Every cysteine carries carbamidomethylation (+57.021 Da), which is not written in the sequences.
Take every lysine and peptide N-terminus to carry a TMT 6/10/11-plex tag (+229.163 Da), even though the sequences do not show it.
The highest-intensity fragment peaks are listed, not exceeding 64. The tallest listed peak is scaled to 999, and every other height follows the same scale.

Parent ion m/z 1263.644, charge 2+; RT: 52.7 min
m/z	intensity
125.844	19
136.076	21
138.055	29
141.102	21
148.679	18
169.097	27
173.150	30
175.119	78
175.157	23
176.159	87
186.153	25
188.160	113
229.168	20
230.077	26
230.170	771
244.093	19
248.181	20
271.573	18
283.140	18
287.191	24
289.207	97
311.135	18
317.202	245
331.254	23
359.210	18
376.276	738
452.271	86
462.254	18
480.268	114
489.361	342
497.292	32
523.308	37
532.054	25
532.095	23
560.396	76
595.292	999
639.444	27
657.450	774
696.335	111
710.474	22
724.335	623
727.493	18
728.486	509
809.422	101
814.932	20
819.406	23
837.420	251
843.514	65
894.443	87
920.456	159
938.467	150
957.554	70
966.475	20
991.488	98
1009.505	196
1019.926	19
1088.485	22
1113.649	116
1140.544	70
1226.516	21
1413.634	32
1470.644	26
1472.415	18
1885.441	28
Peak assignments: 136.08 (Imm-Y) | 141.10 (int AP-CO) | 169.10 (int AP) | 230.08 (int ND) | 230.17 (tag ion) | 289.21 (a1) | 317.20 (b1) | 376.28 (y1) | 452.27 (a2) | 462.25 (b2-H2O) | 480.27 (b2) | 489.36 (y2) | 560.40 (y3) | 595.29 (b3) | 657.45 (y4) | 696.34 (a4) | 724.34 (b4) | 728.49 (y5) | 809.42 (a5) | 819.41 (b5-H2O) | 837.42 (b5) | 843.51 (y6) | 920.46 (b6-H2O) | 938.47 (b6) | 957.55 (y7) | 991.49 (b7-H2O) | 1009.51 (b7) | 1113.65 (y9) | 1140.54 (b8) | 1413.63 (b11)
Proposed peptide: SYDEITAMTGDGVNDAPALK
Match confidence: secure, 99%
Bonds covered: 16 of 19; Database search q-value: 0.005; Protein's organism: Mus musculus; Termini: one end was not made by the enzyme

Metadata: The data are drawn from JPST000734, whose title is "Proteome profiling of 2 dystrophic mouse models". The sample is from Mus musculus. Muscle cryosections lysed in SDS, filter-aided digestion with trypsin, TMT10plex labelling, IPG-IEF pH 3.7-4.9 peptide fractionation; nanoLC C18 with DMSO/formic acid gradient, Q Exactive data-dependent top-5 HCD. Conditions of this sample: strain: C57BL/6 background; material: tibialis anterior muscle; health: mixed: healthy and Duchenne muscular dystrophy models; multiplexed genotypes: wild type, mdx, mdx52 (3 mice each); fraction: IEF fraction 07. Digestion of the proteins employed trypsin. Instrument: Q Exactive, HCD.